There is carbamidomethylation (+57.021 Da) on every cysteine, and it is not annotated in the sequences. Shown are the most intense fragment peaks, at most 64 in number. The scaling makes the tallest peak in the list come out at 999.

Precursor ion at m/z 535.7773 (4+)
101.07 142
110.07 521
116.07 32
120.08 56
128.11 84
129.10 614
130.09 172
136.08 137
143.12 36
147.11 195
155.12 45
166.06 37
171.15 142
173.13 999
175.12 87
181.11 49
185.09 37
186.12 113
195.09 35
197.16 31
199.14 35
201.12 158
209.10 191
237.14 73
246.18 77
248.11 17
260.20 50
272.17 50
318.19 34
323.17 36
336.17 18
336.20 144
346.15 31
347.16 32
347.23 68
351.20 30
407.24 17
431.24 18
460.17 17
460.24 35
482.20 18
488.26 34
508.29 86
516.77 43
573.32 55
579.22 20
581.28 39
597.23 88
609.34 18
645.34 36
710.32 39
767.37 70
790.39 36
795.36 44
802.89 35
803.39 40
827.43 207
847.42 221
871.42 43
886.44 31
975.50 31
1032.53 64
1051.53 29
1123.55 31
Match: TVVVHAGTDDLGKGGNE(me)ESLK [0.45]; else TVVVHAGTDDLGKGGNEE(me)SLK [0.45]; else other [0.10]
Positional isomers that this scan does not fully resolve.
Protein: Superoxide dismutase [Cu-Zn] (sod-1, P07509); Protein positions: 117-137; Protein's organism: Neurospora crassa; Precursor neutral mass: 2139.080 Da
Peaks accounted for (first sequence):
| m/z | ion |
|---|---|
| 147.11 | y1+ |
| 260.20 | y2+ |
| 347.23 | y3+ |
| 790.39 | y7+ |
| 847.42 | y8+ |
| 975.50 | y9+ |
| 488.26 | y9++ |
| 1032.53 | y10+ |
| 516.77 | y10++ |
| 573.32 | y11++ |
| 767.37 | y15++ |
| 802.89 | y16++ |
| 871.42 | y17++ |
| 581.28 | y17+++ |
| 201.12 | b2+ |
| 129.10 | y1-H2O+ |
| 130.09 | y1-NH3+ |
| 173.13 | a2+ |
| 171.15 | internal-VV-CO |
| 181.11 | internal-HA-CO |
| 186.12 | internal-GK |
| 199.14 | internal-VV |
| 209.10 | internal-HA |
| 237.14 | internal-VH |
| 336.20 | internal-VVH |
| 407.24 | internal-VVHA |
| 110.07 | Imm-H |
| 803.39 | y16++ 13C |

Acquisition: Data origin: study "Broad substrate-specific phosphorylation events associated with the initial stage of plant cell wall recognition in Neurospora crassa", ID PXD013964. The sample was taken from Neurospora crassa. Experimental condition: strain: FGSC 2489; genotype: wild type; medium: Vogel's salts, pre-grown on 2% sucrose; treatment: D-galacturonic acid + L-rhamnose; dose: 1 mM each; time: 2 minute. The peptides result from digestion with trypsin. Analysis was carried out on Q Exactive.